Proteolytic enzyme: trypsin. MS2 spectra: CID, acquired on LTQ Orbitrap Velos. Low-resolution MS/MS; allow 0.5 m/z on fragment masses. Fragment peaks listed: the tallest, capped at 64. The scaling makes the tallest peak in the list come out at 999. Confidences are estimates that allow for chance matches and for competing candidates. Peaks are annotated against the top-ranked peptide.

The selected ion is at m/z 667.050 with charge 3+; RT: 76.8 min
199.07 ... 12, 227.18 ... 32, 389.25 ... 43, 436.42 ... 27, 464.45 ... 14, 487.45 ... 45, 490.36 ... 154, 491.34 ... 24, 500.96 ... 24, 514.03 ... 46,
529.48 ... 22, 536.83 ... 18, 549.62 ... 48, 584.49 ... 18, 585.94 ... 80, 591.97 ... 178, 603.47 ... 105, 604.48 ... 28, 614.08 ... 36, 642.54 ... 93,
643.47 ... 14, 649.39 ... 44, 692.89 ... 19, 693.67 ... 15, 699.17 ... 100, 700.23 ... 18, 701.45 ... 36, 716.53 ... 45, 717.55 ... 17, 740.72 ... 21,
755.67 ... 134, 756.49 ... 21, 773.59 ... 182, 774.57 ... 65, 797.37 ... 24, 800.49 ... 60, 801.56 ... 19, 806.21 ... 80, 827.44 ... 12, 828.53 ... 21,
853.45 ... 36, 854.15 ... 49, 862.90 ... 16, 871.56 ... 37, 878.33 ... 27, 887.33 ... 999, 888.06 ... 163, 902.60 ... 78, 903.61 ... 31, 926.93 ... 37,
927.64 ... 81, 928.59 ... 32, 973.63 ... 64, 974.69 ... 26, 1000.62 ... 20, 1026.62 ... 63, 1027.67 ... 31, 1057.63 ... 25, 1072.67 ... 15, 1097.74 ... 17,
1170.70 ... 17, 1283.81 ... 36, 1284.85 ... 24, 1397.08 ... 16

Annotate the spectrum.
227.18 = b2, 389.25 = y3, 487.45 = y9++, 490.36 = y4, 491.34 = y4 13C, 514.03 = b9++, 549.62 = b10++, 584.49 = b5, 603.47 = y5, 604.48 = y5 13C, 614.08 = b11++, 642.54 = b12++, 699.17 = b13++, 716.53 = y6, 717.55 = y6 13C, 755.67 = b14++, 773.59 = y7, 774.57 = y7 13C, 800.49 = a7, 806.21 = b15++, 828.53 = b7, 887.33 = y16++, 902.60 = y8, 903.61 = y8 13C, 927.64 = b8, 928.59 = b8 13C, 973.63 = y9, 974.69 = y9 13C, 1026.62 = b9, 1027.67 = b9 13C, 1072.67 = y10, 1097.74 = b10

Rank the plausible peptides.
#1 ILPFLDEVVAEGLITLEK (confidence 0.99)